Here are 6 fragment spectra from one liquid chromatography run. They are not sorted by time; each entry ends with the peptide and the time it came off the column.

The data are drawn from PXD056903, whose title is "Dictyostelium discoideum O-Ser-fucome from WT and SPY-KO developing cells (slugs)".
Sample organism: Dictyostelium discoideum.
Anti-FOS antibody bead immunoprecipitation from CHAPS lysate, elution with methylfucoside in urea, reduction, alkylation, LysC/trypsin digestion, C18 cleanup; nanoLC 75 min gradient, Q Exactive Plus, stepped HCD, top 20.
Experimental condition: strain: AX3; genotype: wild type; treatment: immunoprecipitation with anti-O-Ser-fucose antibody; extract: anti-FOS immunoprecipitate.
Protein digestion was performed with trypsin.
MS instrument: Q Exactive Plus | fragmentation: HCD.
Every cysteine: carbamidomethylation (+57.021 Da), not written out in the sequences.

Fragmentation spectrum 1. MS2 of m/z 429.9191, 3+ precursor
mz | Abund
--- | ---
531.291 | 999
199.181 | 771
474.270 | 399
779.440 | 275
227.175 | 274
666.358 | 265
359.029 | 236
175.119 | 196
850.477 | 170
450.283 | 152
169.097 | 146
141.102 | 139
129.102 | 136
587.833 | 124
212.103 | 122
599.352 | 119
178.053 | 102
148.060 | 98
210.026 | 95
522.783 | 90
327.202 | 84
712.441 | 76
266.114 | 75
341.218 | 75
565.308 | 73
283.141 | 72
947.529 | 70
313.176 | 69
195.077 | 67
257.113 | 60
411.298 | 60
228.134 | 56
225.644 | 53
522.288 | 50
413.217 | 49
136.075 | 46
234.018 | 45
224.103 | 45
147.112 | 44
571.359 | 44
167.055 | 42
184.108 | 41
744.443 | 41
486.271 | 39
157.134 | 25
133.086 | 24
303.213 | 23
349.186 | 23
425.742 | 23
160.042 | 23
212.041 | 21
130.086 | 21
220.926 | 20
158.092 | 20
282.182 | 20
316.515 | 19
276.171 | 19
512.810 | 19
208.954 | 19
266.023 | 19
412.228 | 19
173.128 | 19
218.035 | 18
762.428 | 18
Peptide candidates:
#1 LINPALTDFKR, 99%
Interpreted peaks:
PA-CO internal	141.102
y1-NH3	158.092
PA internal	169.097
y1	175.119
NP-CO internal	184.108
a2	199.181
NP internal	212.103
y3++	225.644
b2	227.175
IN internal	228.134
FK internal	276.171
PAL internal	282.182
NPA internal	283.141
y2	303.213
y8+++	316.515
b3	341.218
y7++	425.742
y3	450.283
y8++	474.270
y9-H2O++	522.288
y9++	531.291
y4	565.308
y10++	587.833
y5	666.358
y6	779.440
y7	850.477
y8	947.529
Eluted at 31.0 min

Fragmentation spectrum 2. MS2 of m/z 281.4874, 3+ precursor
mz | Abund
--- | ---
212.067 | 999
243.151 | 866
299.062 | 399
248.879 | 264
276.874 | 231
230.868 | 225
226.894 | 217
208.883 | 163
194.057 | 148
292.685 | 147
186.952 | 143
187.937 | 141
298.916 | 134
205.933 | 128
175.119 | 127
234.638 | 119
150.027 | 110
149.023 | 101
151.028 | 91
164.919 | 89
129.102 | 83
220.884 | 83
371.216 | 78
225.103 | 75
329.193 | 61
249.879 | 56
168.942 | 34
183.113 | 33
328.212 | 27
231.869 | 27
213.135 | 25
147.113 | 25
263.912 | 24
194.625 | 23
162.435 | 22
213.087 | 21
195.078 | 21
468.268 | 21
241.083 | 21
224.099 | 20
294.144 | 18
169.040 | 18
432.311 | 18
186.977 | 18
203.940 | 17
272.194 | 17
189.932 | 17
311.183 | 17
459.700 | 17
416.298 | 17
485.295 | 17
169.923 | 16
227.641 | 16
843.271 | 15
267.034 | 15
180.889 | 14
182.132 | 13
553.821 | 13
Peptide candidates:
#1 EEVPGRR, 95%
Interpreted peaks:
y4+++	162.435
y1	175.119
y3++	194.625
y4-NH3++	234.638
b2-H2O	241.083
y4++	243.151
y5++	292.685
PGR internal	311.183
y3-NH3	371.216
y4-NH3	468.268
y4	485.295
Eluted at 10.8 min

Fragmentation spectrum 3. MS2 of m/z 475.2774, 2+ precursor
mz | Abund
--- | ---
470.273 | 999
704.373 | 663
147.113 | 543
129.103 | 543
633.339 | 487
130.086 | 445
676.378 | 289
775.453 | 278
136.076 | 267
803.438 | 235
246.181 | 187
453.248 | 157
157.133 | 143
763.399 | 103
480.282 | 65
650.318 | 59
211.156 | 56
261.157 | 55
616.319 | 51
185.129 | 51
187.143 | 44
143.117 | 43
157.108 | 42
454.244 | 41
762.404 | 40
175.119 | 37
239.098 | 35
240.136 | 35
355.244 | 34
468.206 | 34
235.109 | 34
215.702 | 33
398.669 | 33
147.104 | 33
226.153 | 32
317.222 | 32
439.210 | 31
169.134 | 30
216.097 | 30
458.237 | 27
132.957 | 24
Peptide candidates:
#1 RVVDYAVK, 99%
Interpreted peaks:
y1-H2O	129.103
y1-NH3	130.086
Imm-Y	136.076
y1	147.113
YA internal	235.109
y2	246.181
y3	317.222
b3	355.244
b4-NH3	453.248
b4	470.273
y4	480.282
b5	633.339
a6	676.378
b6	704.373
b7	803.438
Eluted at 17.6 min

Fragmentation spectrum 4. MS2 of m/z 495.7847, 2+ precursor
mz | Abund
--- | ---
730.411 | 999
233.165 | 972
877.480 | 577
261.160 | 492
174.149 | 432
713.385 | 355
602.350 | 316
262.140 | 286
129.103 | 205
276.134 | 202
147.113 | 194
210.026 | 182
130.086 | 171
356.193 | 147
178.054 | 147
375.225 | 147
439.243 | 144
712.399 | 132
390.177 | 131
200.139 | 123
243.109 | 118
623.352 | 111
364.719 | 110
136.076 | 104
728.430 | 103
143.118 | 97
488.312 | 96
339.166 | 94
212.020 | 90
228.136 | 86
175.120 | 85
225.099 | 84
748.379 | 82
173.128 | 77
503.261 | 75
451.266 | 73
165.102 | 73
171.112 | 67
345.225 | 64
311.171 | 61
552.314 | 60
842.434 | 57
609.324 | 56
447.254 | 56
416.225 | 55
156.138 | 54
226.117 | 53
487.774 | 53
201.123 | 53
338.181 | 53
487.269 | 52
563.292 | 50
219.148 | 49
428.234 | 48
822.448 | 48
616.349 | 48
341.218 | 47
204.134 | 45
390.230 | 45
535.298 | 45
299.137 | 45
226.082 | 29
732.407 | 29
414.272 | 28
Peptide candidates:
#1 IFQNLLDK, 99%
Interpreted peaks:
y1-H2O	129.103
y1-NH3	130.086
y1	147.113
NL-CO internal	200.139
NL internal	228.136
a2	233.165
QN internal	243.109
b2	261.160
y2	262.140
FQ internal	276.134
NLL internal	341.218
QNL internal	356.193
y3	375.225
FQN internal	390.177
y7++	439.243
parent-NH3++	487.269
parent-NH3++ isotope	487.774
y4	488.312
b4	503.261
y5	602.350
b5	616.349
b6-NH3	712.399
y6-NH3	713.385
y6	730.411
y7	877.480
Eluted at 34.5 min

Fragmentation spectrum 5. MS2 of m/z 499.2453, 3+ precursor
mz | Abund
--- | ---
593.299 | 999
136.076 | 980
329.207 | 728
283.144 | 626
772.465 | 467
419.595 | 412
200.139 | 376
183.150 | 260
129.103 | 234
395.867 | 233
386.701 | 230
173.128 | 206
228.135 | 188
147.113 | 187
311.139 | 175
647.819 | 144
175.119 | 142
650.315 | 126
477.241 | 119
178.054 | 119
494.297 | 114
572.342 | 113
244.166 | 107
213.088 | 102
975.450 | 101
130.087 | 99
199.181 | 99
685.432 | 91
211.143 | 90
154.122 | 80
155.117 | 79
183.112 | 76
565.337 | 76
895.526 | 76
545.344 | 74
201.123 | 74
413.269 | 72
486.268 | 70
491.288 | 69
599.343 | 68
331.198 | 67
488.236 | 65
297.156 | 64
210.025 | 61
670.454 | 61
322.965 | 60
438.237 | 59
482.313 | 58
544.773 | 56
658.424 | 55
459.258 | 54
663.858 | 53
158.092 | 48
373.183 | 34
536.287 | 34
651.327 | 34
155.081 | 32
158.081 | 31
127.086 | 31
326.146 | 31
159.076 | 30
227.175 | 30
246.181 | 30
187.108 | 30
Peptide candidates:
#1 YFPISTHPDYQK, 99%
Interpreted peaks:
y1-H2O	129.103
y1-NH3	130.087
Imm-Y	136.076
y1	147.113
a2	283.144
b2	311.139
STH internal	326.146
y10+++	395.867
y3	438.237
y8++	488.236
PISTH internal	536.287
y9++	544.773
y10++	593.299
y5	650.315
y8	975.450
Eluted at 28.1 min

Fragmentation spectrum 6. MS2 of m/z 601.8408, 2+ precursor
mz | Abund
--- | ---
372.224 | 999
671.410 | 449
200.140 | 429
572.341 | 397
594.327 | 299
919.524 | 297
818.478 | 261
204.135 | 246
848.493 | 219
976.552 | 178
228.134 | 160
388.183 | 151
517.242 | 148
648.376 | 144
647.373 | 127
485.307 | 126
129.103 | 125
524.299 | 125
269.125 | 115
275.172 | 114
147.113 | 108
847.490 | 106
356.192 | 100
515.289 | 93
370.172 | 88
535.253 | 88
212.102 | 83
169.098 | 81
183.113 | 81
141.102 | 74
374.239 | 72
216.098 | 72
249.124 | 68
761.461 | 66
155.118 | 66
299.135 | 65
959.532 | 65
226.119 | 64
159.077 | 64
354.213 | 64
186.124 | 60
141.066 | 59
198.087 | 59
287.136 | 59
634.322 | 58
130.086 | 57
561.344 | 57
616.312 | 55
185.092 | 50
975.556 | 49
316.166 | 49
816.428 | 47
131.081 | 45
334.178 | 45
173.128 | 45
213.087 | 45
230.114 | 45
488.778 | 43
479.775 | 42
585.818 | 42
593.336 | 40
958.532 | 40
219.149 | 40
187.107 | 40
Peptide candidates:
#1 NLQSISSVNLK, 99%
Interpreted peaks:
y1-H2O	129.103
y1-NH3	130.086
y1	147.113
a2	200.140
b2	228.134
b3	356.192
y7-NH3++	372.224
y3	374.239
SSVN internal	388.183
parent-NH3++	593.336
y6	647.373
y8	847.490
y9-NH3	958.532
y9	975.556
Eluted at 30.4 min